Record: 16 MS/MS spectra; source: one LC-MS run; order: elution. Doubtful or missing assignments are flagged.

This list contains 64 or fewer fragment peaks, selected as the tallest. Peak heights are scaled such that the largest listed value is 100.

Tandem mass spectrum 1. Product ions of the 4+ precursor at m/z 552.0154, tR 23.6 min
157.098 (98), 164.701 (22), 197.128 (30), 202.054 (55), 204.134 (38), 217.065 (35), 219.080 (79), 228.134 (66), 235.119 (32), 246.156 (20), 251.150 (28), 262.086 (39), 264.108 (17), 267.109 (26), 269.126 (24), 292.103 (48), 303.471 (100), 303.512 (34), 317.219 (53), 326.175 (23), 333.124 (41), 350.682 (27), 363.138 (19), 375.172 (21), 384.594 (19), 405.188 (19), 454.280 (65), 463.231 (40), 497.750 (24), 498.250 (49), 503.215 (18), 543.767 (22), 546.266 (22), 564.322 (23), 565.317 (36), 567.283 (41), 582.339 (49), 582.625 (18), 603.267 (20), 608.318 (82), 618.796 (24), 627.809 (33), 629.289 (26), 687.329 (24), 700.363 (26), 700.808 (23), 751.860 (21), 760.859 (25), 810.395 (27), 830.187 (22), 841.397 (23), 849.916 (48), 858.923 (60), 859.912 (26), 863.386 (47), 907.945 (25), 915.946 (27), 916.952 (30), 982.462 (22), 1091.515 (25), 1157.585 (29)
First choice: GVAM[Oxidation]NPVEHPH[Oxidation]GGGNHQHIGK [less likely, 25%] or GVAM[Oxidation]NPVEHPHGGGNH[Oxidation]QHIGK [less likely, 25%] or GVAM[Oxidation]NPVEHP[Oxidation]HGGGNHQHIGK [less likely, 20%] or anything else [less likely, 30%]
Same sequence; the site is what is uncertain.
Matched peaks for the leading candidate: 157.098 = b2, 204.134 = y2, 228.134 = b3, 317.219 = y3, 333.124 = int(AM[Oxidation]N), 375.172 = b4, 454.280 = y4, 463.231 = int(PVEH), 565.317 = y5-NH3, 582.339 = y5, 627.809 = y12++, 751.860 = y14-H2O++, 760.859 = y14++, 810.395 = y15++, 849.916 = y16-H2O++, 858.923 = y16++, 915.946 = y17++

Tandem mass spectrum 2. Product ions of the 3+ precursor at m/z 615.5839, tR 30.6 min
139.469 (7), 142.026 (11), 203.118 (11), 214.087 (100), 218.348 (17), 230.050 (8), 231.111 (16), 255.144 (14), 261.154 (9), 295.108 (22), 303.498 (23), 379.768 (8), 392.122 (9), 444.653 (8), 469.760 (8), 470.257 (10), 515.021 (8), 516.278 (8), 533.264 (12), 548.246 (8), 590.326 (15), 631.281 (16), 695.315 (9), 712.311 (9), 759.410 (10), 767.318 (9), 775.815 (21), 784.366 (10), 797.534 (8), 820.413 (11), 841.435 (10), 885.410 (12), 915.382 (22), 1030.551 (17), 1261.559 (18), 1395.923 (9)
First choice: FM[+15.9949]C[+58.0055]QGGDFTNHNGTGGK [highly likely, 90%]
Matched peaks: 231.111 = b2-CH4SO, 261.154 = y3, 295.108 = b2, 533.264 = y6, 631.281 = y13++, 695.315 = y14++, 767.318 = y15-NH3++, 775.815 = y15++, 784.366 = y8, 885.410 = y9, 1261.559 = y13

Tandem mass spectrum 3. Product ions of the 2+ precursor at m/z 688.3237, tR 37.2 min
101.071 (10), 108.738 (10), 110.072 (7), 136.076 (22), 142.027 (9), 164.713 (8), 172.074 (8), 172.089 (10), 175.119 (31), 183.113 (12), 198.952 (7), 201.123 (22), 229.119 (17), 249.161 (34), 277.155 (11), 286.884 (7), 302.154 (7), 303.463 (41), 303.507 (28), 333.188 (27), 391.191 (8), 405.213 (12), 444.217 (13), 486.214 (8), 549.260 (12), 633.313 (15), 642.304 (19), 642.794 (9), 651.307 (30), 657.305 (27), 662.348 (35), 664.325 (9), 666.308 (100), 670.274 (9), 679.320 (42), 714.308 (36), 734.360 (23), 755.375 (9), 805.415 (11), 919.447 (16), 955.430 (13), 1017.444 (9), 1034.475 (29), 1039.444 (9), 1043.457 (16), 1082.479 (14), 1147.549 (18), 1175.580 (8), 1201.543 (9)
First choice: YIQATDLSEASR with a sodium ion in place of a proton (+21.982 Da); the site is not settled [highly likely, 90%]
Matched peaks: 101.071 = immonium Q, 136.076 = immonium Y, 175.119 = y1, 249.161 = a2, 277.155 = b2, 333.188 = y3, 405.213 = b3, 444.217 = y4-H2O, 549.260 = y5, 662.348 = y6, 679.320 = p-H2O++, 714.308 = b6, 1043.457 = b9, 1082.479 = y10-NH3, 1201.543 = b11

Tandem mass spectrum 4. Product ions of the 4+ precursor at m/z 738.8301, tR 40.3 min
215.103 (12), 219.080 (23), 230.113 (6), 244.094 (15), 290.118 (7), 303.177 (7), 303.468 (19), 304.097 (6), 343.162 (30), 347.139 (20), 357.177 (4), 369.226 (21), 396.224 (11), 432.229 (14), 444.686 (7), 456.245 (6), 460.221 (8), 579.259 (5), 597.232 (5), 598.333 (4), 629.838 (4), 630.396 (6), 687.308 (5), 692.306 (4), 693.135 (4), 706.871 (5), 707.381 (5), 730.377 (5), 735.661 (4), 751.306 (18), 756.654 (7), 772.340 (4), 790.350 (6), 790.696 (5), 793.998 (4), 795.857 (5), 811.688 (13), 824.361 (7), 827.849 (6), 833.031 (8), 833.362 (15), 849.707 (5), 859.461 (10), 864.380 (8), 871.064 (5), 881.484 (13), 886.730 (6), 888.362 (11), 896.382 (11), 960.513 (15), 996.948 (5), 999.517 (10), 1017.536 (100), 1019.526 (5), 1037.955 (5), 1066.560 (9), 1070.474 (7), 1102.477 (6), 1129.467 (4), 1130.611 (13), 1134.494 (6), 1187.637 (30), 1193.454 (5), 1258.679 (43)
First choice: VDQLTQEMSIHNFTVSAM[Dioxidation]HGDM[Oxidation]EQR [less likely, 25%] or VDQLTQEM[Dioxidation]SIHNFTVSAMHGDM[Oxidation]EQR [less likely, 15%] or anything else [about even, 60%]
Same sequence; the site is what is uncertain.
Matched peaks for the leading candidate: 215.103 = b2, 303.177 = y2, 343.162 = b3, 444.686 = y7++, 456.245 = b4, 579.259 = y4, 687.308 = y6-CH4SO, 751.306 = y6, 756.654 = y19+++, 824.361 = y7-CH4SO, 833.031 = y21+++, 833.362 = y21+++ M+1, 888.362 = y7, 1102.477 = y19-CH4SO++, 1134.494 = y19++

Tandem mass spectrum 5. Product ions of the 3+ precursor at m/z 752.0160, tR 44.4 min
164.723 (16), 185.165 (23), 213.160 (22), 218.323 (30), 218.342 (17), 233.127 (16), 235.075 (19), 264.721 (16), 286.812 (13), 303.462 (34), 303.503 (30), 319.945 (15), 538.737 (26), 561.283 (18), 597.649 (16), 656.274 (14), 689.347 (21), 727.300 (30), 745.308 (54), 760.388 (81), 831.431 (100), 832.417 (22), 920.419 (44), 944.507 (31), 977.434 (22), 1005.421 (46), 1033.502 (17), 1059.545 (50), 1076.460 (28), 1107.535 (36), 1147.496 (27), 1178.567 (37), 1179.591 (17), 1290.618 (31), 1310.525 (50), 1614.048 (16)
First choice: ADRDEASPYAAM[Dioxidation]LAAQDVAEK [about even, 40%] or anything else [about even, 60%]
Matched peaks: 235.075 = int(AM[Dioxidation]), 538.737 = b10++, 561.283 = y5, 689.347 = y6, 727.300 = b7-H2O, 745.308 = b7, 760.388 = y7, 831.431 = y8, 944.507 = y9, 977.434 = a9, 1005.421 = b9, 1076.460 = b10, 1107.535 = y10, 1147.496 = b11, 1178.567 = y11, 1310.525 = b12

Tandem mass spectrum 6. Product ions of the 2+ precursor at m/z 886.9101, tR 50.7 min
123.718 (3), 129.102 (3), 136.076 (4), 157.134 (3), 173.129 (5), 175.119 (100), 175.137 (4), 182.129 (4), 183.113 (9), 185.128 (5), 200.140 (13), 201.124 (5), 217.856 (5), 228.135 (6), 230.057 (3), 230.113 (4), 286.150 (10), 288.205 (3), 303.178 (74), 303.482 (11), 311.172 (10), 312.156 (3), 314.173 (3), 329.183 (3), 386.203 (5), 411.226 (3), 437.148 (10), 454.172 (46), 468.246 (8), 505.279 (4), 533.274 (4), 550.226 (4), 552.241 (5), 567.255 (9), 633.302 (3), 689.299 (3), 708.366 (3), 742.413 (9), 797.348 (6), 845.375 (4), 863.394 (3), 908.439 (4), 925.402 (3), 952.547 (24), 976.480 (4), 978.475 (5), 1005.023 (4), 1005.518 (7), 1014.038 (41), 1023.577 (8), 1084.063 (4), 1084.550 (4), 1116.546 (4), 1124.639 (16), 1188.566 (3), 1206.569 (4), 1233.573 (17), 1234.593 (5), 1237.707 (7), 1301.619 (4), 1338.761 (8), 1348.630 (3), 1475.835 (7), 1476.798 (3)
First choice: VTQGFSGADLTEIC[+47.9847]QR [about even, 40%] or anything else [about even, 60%]
Matched peaks: 173.129 = a2, 175.119 = y1, 183.113 = b2-H2O, 201.124 = b2, 230.113 = int(TQ), 286.150 = y2-NH3, 303.178 = y2, 311.172 = b3-H2O, 312.156 = b3-NH3, 329.183 = b3, 386.203 = b4, 437.148 = y3-NH3, 454.172 = y3, 505.279 = a5, 533.274 = b5, 550.226 = y4-NH3, 567.255 = y4, 797.348 = y6, 845.375 = b9-H2O, 863.394 = b9, 976.480 = b10, 1188.566 = b12-H2O, 1206.569 = b12

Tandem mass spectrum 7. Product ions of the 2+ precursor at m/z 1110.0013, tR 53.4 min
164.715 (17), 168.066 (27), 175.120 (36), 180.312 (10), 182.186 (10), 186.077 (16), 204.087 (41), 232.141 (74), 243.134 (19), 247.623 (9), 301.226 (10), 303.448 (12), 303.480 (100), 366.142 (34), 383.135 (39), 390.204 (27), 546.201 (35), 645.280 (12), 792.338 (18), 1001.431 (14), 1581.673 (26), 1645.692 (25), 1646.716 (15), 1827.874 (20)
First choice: ELFIAPEGM[+15.9949]HTGQFVYC[+47.9847]GR [about even, 40%] or anything else [about even, 60%]
Matched peaks: 175.120 = y1, 232.141 = y2, 243.134 = b2, 383.135 = y3, 390.204 = b3, 546.201 = y4, 792.338 = y6, 1581.673 = y14-CH4SO, 1645.692 = y14

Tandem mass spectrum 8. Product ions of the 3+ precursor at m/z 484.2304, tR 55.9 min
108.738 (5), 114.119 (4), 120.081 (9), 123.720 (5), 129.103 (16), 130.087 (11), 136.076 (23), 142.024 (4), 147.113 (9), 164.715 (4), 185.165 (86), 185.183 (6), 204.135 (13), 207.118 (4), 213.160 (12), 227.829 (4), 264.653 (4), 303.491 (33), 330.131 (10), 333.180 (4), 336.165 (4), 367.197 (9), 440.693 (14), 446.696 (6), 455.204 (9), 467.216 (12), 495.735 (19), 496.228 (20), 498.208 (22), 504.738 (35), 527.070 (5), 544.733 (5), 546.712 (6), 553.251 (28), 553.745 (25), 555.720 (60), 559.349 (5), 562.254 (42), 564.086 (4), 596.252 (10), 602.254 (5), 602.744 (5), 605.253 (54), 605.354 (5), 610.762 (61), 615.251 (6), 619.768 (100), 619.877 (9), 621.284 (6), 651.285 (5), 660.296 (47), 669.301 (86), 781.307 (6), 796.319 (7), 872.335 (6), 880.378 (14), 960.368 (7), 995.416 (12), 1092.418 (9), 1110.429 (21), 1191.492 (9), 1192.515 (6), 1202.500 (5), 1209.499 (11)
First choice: LVDDVIYEVYGK + a calcium ion in place of two protons (+37.947 Da) (site open) [highly likely, 90%]
Matched peaks: 129.103 = y1-H2O, 130.087 = y1-NH3, 136.076 = immonium Y, 147.113 = y1, 185.165 = a2, 204.135 = y2, 213.160 = b2, 330.131 = int(VDD), 367.197 = y3, 446.696 = y7-NH3++, 455.204 = y7++, 495.735 = y8-H2O++, 496.228 = y8-NH3++, 504.738 = y8++, 553.251 = y9-H2O++, 553.745 = y9-NH3++, 562.254 = y9++, 610.762 = y10-H2O++, 615.251 = y5-H2O, 619.768 = y10++, 660.296 = y11-H2O++, 669.301 = y11++, 796.319 = y6

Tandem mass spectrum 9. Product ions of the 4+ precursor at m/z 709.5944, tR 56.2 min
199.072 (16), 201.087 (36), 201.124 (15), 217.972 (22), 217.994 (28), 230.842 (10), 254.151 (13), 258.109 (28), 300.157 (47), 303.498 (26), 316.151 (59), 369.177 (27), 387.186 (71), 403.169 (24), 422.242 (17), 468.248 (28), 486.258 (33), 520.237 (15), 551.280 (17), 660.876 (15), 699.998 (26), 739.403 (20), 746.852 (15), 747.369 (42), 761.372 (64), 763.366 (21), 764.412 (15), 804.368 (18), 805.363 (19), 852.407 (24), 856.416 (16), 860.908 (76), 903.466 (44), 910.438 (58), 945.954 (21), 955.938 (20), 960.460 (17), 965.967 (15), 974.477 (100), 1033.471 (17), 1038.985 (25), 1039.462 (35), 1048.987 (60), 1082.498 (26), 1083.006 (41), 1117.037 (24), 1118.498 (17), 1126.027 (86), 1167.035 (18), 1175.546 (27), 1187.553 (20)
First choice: SVEAVVSSEGAVIDRPEGYEPPVQEAV plus a sodium ion in place of a proton (+21.982 Da), site not determined [highly likely, 90%]
Matched peaks: 201.087 = int(EA), 258.109 = int(QE), 300.157 = y3-H2O, 316.151 = b3, 369.177 = b4-H2O, 387.186 = b4, 468.248 = b5-H2O, 486.258 = b5, 551.280 = int(PPVQE), 739.403 = y7, 746.852 = y13++, 804.368 = y14++, 852.407 = y15-NH3++, 860.908 = y15++, 910.438 = y16++, 945.954 = y17++, 965.967 = y18-NH3++, 974.477 = y18++, 1038.985 = y19++, 1048.987 = b20++, 1082.498 = y20++, 1083.006 = y20++ M+1, 1117.037 = y21-H2O++, 1126.027 = y21++, 1167.035 = y22-NH3++, 1175.546 = y22++

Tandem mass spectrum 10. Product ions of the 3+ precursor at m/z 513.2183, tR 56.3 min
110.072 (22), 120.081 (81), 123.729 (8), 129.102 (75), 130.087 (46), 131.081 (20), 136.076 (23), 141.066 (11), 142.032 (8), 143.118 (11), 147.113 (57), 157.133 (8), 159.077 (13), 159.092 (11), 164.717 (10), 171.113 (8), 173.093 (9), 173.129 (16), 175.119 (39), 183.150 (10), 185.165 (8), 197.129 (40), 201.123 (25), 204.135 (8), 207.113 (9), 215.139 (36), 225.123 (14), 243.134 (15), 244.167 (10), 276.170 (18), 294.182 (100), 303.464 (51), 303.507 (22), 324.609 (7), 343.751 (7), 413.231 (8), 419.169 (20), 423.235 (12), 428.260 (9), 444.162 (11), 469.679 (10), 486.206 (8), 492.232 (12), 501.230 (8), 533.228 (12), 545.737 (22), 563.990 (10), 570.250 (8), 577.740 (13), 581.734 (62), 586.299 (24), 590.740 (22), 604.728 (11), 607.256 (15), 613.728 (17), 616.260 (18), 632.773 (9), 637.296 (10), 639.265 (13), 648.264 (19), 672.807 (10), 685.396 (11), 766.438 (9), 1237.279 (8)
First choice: ELDDLM[Oxidation]ASLSDFK and a calcium ion in place of two protons (+37.947 Da), position not fixed by the fragments [about even, 40%] or anything else [about even, 60%]
Matched peaks: 120.081 = immonium F, 129.102 = y1-H2O, 130.087 = y1-NH3, 147.113 = y1, 215.139 = a2, 225.123 = b2-H2O, 243.134 = b2, 276.170 = y2-H2O, 294.182 = y2, 533.228 = y9++, 581.734 = y10-H2O++, 590.740 = y10++, 616.260 = y11-CH4SO++, 639.265 = y11-H2O++, 648.264 = y11++

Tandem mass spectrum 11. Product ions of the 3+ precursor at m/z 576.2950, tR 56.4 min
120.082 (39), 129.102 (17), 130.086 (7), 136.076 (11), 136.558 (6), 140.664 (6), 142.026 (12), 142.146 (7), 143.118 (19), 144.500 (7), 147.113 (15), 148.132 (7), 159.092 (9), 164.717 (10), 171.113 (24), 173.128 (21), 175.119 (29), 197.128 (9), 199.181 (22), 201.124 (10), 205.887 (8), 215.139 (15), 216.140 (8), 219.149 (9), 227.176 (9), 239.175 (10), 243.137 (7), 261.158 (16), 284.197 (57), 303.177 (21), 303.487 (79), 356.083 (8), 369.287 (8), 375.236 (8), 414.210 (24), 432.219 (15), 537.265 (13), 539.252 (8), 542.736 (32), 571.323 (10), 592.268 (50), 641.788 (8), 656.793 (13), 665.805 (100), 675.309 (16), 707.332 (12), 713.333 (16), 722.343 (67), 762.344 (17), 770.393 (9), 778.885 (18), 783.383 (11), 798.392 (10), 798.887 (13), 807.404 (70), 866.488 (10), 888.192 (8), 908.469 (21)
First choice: unknown

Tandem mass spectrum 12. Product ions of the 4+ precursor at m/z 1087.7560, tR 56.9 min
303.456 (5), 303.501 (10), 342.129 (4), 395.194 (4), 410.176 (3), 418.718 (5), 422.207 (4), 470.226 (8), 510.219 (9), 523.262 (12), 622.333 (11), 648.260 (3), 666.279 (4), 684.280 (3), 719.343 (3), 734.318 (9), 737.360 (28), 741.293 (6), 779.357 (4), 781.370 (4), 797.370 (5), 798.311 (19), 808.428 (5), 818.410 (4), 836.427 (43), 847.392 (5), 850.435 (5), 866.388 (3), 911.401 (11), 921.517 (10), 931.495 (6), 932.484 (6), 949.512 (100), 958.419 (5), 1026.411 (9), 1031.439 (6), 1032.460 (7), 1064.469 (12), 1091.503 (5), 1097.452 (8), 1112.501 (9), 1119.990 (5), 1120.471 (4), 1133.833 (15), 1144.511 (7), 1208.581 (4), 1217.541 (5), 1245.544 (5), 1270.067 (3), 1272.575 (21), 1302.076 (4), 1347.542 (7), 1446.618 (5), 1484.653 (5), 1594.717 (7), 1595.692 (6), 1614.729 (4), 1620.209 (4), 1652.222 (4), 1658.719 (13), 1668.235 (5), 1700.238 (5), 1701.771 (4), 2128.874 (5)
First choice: HSNALVDVLPPEADSSISM[Oxidation]LQPDEKPDVSYADIGGMDM[Dioxidation]QK [less likely, 20%] or HSNALVDVLPPEADSSISM[Oxidation]LQPDEKPDVSYADIGGM[Dioxidation]DMQK [less likely, 15%] or anything else [more likely than not, 65%]
Same sequence; the site is what is uncertain.
Matched peaks for the leading candidate: 342.129 = int(PDE), 395.194 = int(PPEA), 410.176 = b4, 418.718 = b8++, 470.226 = int(PDEK), 510.219 = int(PPEAD), 523.262 = b5, 622.333 = b6, 684.280 = y5, 719.343 = b7-H2O, 737.360 = b7, 741.293 = y6, 798.311 = y7, 808.428 = a8, 818.410 = b8-H2O, 836.427 = b8, 911.401 = y8, 921.517 = a9, 931.495 = b9-H2O, 932.484 = b9-NH3, 949.512 = b9, 958.419 = y17++, 1026.411 = y9, 1064.469 = y19++, 1097.452 = y10, 1119.990 = y20-NH3++, 1133.833 = y31+++, 1208.581 = b23-NH3++, 1270.067 = y23-CH4SO++, 1272.575 = b24-H2O++, 1302.076 = y23++, 1347.542 = y12, 1446.618 = y13, 1658.719 = y15, 1700.238 = y31++

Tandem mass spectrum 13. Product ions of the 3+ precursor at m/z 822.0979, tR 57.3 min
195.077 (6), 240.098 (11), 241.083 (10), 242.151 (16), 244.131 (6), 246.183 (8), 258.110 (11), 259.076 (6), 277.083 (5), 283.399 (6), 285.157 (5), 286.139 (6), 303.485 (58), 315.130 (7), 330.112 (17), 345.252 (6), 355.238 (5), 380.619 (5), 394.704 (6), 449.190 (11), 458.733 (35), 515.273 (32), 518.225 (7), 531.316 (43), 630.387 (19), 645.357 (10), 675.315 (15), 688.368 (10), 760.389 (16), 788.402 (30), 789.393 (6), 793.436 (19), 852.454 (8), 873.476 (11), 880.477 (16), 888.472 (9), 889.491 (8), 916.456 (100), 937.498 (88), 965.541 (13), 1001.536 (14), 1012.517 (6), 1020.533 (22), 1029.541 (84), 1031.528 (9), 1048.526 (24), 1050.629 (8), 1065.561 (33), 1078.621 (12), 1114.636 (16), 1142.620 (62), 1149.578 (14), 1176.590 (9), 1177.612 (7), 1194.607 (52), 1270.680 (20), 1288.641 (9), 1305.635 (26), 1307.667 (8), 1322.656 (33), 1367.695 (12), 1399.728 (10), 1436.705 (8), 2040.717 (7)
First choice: M[Oxidation]LREELQLLQEQGSYVGEVVK [almost certain, 99%]
Matched peaks: 240.098 = int(QE-H2O), 242.151 = int(LQ), 246.183 = y2, 258.110 = int(QE), 286.139 = int(VGE), 315.130 = int(EQG), 345.252 = y3, 355.238 = int(LQL), 394.704 = b6++, 458.733 = b7++, 515.273 = b8++, 531.316 = y5, 630.387 = y6, 675.315 = b5, 788.402 = b6, 793.436 = y7, 852.454 = b7-CH4SO, 880.477 = y8, 916.456 = b7, 937.498 = y9, 965.541 = b8-CH4SO, 1012.517 = b8-NH3, 1029.541 = b8, 1048.526 = y10-NH3, 1065.561 = y10, 1078.621 = b9-CH4SO, 1114.636 = a9, 1142.620 = b9, 1176.590 = y11-H2O, 1194.607 = y11, 1270.680 = b10, 1305.635 = y12-NH3, 1322.656 = y12, 1399.728 = b11

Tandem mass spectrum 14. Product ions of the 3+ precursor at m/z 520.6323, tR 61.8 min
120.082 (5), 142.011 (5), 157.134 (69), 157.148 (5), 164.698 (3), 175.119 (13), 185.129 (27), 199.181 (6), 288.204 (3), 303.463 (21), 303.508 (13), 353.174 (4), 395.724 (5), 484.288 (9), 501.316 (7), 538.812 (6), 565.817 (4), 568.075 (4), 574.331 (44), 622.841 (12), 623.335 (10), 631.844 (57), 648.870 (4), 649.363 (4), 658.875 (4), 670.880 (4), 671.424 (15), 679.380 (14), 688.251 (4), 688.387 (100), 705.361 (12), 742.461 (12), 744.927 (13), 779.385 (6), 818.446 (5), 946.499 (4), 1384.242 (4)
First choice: no reliable match

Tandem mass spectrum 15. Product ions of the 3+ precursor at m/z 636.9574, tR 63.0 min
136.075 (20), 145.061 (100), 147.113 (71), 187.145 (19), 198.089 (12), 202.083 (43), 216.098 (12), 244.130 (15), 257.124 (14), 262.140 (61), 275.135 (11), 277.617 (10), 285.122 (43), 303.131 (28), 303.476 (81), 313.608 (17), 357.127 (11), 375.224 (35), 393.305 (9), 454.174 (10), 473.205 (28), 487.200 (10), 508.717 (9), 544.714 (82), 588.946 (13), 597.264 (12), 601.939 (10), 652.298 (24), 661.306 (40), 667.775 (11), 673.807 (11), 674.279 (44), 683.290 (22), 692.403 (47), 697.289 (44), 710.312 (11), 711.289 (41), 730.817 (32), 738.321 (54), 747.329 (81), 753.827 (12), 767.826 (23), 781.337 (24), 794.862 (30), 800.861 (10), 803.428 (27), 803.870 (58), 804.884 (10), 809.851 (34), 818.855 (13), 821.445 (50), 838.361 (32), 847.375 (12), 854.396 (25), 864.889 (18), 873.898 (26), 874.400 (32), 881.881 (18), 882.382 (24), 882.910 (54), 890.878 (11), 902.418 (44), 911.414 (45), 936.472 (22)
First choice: SGGTLGDSFLDEGFLLDK + a calcium ion in place of two protons (+37.947 Da) (site open) [highly likely, 90%]
Matched peaks: 145.061 = b2, 147.113 = y1, 198.089 = int(GGT-H2O), 202.083 = b3, 216.098 = int(GGT), 244.130 = y2-H2O, 262.140 = y2, 275.135 = a4, 285.122 = b4-H2O, 303.131 = b4, 375.224 = y3, 692.403 = y6, 710.312 = y12-NH3++, 738.321 = y13-H2O++, 747.329 = y13++, 794.862 = y14-H2O++, 803.428 = y7-H2O, 803.870 = y14++, 821.445 = y7, 854.396 = y15++, 873.898 = y16-H2O++, 874.400 = y16-NH3++, 882.910 = y16++, 902.418 = y17-H2O++, 911.414 = y17++, 936.472 = y8

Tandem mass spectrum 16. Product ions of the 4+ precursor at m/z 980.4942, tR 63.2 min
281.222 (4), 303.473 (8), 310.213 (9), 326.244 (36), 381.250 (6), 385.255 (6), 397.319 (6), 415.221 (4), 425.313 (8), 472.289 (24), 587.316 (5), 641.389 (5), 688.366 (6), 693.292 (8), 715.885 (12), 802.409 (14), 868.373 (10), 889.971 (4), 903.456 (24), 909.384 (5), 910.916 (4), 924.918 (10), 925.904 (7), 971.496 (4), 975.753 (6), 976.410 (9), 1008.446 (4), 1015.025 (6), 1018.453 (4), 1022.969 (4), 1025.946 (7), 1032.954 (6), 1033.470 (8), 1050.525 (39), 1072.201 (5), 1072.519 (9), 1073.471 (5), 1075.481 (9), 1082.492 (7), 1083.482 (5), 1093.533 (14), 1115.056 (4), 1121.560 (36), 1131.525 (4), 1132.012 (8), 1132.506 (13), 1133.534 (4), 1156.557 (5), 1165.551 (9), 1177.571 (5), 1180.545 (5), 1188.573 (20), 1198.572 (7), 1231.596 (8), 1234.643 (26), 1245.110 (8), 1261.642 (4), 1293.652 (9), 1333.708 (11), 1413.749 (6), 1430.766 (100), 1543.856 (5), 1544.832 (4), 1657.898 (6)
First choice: no reliable match

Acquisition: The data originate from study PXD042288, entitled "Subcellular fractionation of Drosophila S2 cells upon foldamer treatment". Biological source: Drosophila melanogaster. The sample: material: cultured cells; medium: Schneider's Drosophila medium; time: 48 h. Enzyme: trypsin. Mass spectrometer: Q Exactive HF. Fragmentation method: HCD.